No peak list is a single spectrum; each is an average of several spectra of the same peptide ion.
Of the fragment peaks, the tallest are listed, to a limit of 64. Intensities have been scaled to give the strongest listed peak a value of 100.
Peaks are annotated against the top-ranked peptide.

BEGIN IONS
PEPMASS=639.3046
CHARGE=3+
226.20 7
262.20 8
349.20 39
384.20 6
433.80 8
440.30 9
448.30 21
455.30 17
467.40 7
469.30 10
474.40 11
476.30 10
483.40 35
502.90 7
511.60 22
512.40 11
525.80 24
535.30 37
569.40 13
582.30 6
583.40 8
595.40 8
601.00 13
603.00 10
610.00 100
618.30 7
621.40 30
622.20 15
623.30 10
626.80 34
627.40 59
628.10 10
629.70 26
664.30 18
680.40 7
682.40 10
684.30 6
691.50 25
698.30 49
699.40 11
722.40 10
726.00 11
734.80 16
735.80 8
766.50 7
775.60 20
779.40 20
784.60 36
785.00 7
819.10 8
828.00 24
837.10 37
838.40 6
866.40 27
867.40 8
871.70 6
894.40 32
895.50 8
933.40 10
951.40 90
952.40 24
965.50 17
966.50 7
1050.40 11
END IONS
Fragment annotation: b_2-H2O 226.20; y_2 262.20; y_3 349.20; b_10++ 433.80; y_4 448.30; b_11-H2O++ 474.40; y_9++ 476.30; b_11++ 483.40; b_12-H2O++ 502.90; y_10++ 525.80; y_5 535.30; b_13++ 569.40; y_12-H2O++ or y_19+++ 601.00; y_12++ 610.00; b_14++ 626.80; y_6 664.30; b_8-H2O 680.40; b_15-H2O++ 682.40; b_15++ 691.50; b_8 698.30; b_8 iso1 699.40; b_16-H2O++ 726.00; b_16++ 734.80; b_17-H2O++ 775.60; y_7 779.40; b_17++ 784.60; b_18-H2O++ 819.10; b_18++ or y_18-H2O++ 828.00; y_18++ 837.10; b_10 866.40; b_10 iso1 867.40; b_19++ 871.70; y_8 894.40; y_8 iso1 895.50; y_9-H2O 933.40; y_9 951.40; y_9 iso1 952.40; b_11 965.50; b_11 iso1 966.50; y_10 1050.40
Potential peptides:
#1 DKPSAGAAPAVGDDESVSSR	very high
Formula: C77H126N24O33
Matched intensity: 74%
From protein: ATP-dependent RNA helicase ded1 (ded1, O13370)
Position in protein: 37-56
Protein's organism: Schizosaccharomyces pombe
Residues the ladder does not order: D1-K2, P3-A8, P9-A10

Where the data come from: The sample is from Schizosaccharomyces pombe. The fragments were produced by CID. MS2 resolution: low (0.5 m/z tolerance).